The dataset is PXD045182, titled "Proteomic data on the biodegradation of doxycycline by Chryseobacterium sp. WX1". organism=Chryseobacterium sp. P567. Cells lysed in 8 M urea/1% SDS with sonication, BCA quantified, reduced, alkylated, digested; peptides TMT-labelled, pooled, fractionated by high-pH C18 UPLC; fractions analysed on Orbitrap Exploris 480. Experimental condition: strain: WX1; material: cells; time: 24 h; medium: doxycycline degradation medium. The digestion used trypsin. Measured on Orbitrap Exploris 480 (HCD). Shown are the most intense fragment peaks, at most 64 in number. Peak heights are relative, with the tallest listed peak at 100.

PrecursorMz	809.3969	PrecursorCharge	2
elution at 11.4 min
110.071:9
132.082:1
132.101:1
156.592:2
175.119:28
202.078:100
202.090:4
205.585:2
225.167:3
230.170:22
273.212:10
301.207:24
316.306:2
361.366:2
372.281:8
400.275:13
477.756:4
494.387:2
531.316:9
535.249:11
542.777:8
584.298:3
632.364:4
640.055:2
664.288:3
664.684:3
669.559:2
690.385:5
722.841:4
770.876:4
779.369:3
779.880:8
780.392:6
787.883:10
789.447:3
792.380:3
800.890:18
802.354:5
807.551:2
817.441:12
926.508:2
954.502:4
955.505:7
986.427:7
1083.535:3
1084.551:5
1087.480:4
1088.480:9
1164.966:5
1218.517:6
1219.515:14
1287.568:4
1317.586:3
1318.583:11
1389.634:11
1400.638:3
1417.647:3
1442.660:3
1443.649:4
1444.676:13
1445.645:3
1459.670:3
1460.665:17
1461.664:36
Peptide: (tmt)-AVMTGQHETGSDR (0.99)
Modified residues: a TMT 6/10/11-plex tag on the N-terminus | Calculated monoisotopic mass: 1616.7780 Da | Error: +0.8 ppm | Share of listed intensity explained: 37% | Precursor neutral mass: 1616.779 Da | Order not shown by the fragments: G5-Q6, T9-D12
Identified fragments: 175.119 y1 | 301.207 b1 | 230.170 whole tag | 800.890 p-NH3^2+ | 400.275 b2 | 817.441 b6 | 535.249 y5 | 273.212 a1 | 531.316 b3 | 110.071 Imm-H | 372.281 a2 | 986.427 y9 | 1218.517 y11 | 632.364 b4 | 954.502 b7 | 1087.480 y10 | 477.756 b7^2+ | 789.447 a6 | 1317.586 y12 | 664.288 y6 | 926.508 a7